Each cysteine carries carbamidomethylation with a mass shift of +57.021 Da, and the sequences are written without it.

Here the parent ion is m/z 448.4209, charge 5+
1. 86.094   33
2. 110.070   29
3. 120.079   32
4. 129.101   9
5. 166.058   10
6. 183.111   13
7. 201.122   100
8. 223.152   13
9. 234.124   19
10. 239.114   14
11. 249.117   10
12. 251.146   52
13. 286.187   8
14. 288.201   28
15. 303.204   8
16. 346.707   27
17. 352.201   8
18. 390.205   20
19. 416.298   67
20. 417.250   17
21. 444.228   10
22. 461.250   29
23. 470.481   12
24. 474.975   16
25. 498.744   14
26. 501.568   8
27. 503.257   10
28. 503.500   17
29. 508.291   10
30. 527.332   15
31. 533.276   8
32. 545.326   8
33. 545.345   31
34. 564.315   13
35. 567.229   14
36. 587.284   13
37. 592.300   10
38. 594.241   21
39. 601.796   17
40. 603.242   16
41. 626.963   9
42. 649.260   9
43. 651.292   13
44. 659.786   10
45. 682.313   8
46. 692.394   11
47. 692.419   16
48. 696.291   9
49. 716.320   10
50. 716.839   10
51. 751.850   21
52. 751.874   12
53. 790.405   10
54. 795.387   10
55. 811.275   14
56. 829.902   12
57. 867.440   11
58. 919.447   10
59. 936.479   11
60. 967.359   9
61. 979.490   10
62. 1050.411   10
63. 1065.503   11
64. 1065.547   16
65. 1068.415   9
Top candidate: DLIHTGVANDHEEDFELRK [almost certain, 99%]
Formula: C96H148N28O34
Explained intensity: 51%
Backbone bonds with an ion: 10 of 18
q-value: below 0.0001
Protein match: Transportin-3 (TNPO3, Q9Y5L0)
Position in protein: 801-819
Observed mass: 2237.068 Da
Order taken from the database: D1-T5, G6-V7, A8-N9, L17-K19
Assigned peaks: 416.298: y3, 545.345: y4, 692.419: y5, 346.707: y5^2, 936.479: y7, 1065.503: y8, 601.796: y9^2, 751.850: y12^2, 501.568: y12^3, 829.902: y14^2, 461.250: b9^2, 587.284: b11^2, 716.320: b13^2, 286.187: y2-NH3, 527.332: y4-H2O, 790.405: y6-NH3, 919.447: y7-NH3, 201.122: a2, 239.114: HT internal, 352.201: IHT internal, 390.205: FEL internal, 86.094: imm(L/I), 110.070: imm(H), 120.079: imm(F)

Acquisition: Source organism: Homo sapiens. Conditions of this sample: material: induced pluripotent stem cells; strain: 32R1-P32. Proteins were digested with trypsin. Mass spectrometer used: TripleTOF 5600.